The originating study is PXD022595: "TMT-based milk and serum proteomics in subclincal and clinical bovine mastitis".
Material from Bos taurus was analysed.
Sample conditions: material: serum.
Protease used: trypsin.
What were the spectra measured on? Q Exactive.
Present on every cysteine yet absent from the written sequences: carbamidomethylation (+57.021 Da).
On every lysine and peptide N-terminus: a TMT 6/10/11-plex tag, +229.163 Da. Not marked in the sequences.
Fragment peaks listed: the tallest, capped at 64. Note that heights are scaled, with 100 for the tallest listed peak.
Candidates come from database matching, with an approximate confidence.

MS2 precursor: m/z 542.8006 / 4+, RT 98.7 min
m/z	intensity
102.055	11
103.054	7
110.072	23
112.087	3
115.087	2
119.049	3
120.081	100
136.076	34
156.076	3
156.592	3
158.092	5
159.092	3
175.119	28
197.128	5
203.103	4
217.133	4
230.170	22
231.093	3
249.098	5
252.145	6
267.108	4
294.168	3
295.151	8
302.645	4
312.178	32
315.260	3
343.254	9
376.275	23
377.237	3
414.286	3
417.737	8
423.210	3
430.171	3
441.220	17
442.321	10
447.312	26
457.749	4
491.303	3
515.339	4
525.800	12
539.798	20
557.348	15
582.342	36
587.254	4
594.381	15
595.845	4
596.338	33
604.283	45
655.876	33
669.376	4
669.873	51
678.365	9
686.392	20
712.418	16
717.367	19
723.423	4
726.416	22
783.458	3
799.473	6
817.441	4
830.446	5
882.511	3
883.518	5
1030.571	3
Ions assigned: y1 +R 175.12 | y2 +H 312.18 | y2^2 156.59 | y3 +E 441.22 | y4 +Y 604.28 | y4^2 302.65 | y5 +I 717.37 | y6 +L 830.45 | b1 +F 377.24 | b4 +SVD 678.37 | b5^2 +R 417.74 | b7^2 +PF 539.80 | b8^2 +L 596.34 | b9^2 +F 669.87 | b10^2 +L 726.42 | y1-NH3 158.09 | y2-H2O 294.17 | y2-NH3 295.15 | y3-H2O 423.21 | y4-NH3 587.25 | b5-NH3 817.44 | b6-NH3^2 457.75 | internal EH-H2O 249.10 | internal EH 267.11 | internal YEH 430.17 | E immonium 102.06 | H immonium 110.07 | R-NH3 immonium 112.09 | F immonium 120.08 | Y immonium 136.08 | intact tag 230.17
Best match: FSVDRPFLFLIYEHR, probability 99%
Formula: C102[13C]4H155N24[15N]O24
Calculated monoisotopic mass: 2167.1781 Da
Backbone bonds with an ion: 11 of 14
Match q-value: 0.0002
From protein: Serpin family D member 1 (SERPIND1, F6R4P6)
Protein's organism: Bos taurus